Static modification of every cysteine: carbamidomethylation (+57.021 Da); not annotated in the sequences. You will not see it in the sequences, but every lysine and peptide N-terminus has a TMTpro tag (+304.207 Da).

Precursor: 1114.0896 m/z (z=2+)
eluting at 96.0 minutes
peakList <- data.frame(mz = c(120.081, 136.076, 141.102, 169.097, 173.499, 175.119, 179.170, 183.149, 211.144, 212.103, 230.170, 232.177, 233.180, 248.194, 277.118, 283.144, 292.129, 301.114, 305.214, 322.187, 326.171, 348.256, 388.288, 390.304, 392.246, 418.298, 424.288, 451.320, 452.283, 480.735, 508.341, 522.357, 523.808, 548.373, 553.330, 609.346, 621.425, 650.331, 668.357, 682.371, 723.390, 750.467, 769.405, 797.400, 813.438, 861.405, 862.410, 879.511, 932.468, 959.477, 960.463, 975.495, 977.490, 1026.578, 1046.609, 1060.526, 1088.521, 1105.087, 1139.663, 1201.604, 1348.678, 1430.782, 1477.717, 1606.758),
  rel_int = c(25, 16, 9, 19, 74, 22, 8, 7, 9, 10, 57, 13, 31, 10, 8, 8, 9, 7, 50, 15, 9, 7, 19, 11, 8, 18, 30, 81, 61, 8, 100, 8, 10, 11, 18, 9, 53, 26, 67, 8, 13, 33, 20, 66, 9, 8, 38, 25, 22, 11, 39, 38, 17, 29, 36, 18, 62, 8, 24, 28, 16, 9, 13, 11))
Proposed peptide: FTDEYQLFEELGK
Confidence: very strong, 99%
Runners-up: none found
Mass error: -2.6 ppm; Cleavages seen: 12 of 12; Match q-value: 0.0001; Organism: Rattus norvegicus; Neutral mass: 2226.165 Da
Fragment annotation: immonium F 120.081, immonium Y 136.076, internal FE 277.118, internal YQ 292.129, tag ion 305.214, a1 424.288, y1 451.320, b1 452.283, y2 508.341, b2 553.330, y3 621.425, b3 668.357, y4 750.467, a4 769.405, b4 797.400, y5 879.511, a5 932.468, b5 960.463, y6 1026.578, a6 1060.526, b6 1088.521, precursor-H2O++ 1105.087, y7 1139.663, b7 1201.604, b8 1348.678, y9 1430.782, b9 1477.717, b10 1606.758

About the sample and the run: The biological material was derived from Rattus norvegicus. Conditions of this sample: material: whole brain. The peptides result from digestion with trypsin. Precursors were fragmented using HCD; instrument: Orbitrap Fusion.